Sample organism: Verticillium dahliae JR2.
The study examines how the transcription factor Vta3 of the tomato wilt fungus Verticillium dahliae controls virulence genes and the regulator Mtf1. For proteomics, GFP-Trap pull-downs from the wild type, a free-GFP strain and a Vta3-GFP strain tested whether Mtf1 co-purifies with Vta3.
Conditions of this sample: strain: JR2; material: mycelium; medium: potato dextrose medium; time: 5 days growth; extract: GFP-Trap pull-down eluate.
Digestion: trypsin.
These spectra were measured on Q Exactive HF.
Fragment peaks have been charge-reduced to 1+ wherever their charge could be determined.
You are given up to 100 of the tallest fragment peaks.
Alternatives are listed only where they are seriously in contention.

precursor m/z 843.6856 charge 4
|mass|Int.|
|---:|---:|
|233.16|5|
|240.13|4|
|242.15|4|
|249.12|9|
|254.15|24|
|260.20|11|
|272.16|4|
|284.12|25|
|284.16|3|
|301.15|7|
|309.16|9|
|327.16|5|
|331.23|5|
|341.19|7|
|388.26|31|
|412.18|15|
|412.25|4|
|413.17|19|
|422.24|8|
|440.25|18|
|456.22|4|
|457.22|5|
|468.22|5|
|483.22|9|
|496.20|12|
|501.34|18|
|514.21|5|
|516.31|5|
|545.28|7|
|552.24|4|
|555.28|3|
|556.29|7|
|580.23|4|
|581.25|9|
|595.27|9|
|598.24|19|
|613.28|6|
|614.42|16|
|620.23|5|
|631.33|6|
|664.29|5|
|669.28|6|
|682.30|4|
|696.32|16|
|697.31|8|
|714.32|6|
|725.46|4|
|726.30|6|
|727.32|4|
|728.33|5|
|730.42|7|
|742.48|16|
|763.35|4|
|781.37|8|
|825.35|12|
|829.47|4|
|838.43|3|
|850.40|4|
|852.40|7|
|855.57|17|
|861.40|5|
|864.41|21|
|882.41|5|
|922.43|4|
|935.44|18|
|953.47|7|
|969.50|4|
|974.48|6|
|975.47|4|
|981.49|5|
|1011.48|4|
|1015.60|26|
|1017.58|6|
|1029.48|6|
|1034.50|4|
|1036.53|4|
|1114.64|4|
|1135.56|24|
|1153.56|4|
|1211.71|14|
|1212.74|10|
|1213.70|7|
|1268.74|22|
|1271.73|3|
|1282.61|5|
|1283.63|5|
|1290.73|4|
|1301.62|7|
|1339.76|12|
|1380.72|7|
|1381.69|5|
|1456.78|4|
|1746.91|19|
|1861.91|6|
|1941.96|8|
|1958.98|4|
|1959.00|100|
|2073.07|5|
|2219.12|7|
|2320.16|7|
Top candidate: LSAPAPGEETVTFIPDAQADAGPVC[Carbamidomethyl]LQLLGALK, carrying a sodium ion in place of a proton (+21.982 Da) at an undetermined site
Posterior probability: 90%
Competing matches: -
Protein match: Branched-chain-amino-acid aminotransferase (BJF96_g6365, A0A444RRT8)
Taxon: Verticillium dahliae
Measured neutral mass: 3370.713 Da
Fragment matches:
- 240.13: internal APA
- 242.15: internal LQ
- 249.12: internal TF
- 254.15: b3-18
- 260.20: y2
- 272.16: b3
- 284.12: internal PGE
- 327.16: internal SAPA
- 331.23: y3
- 388.26: y4
- 412.18: internal PDAQ
- 412.25: a5
- 413.17: internal PGEE
- 422.24: b5-18
- 440.25: b5
- 483.22: internal PDAQA
- 501.34: y5
- 514.21: internal PGEET
- 613.28: internal PGEETV
- 614.42: y6
- 620.23: internal PDAQAD[Cation:Na]
- 725.46: y7-17
- 742.48: y7
- 852.40: b9
- 855.57: y8
- 935.44: b10-18
- 953.47: b10
- 1015.60: y9
- 1034.50: b11-18
- 1036.53: y20^2
- 1135.56: b12-18
- 1153.56: b12
- 1211.71: y11
- 1268.74: y12
- 1282.61: b13-18
- 1339.76: y13
- 1380.72: y26-18^2
- 1746.91: y17
- 1861.91: y18
- 1941.96: y19-17
- 1959.00: y19
- 2219.12: y21
- 2320.16: y22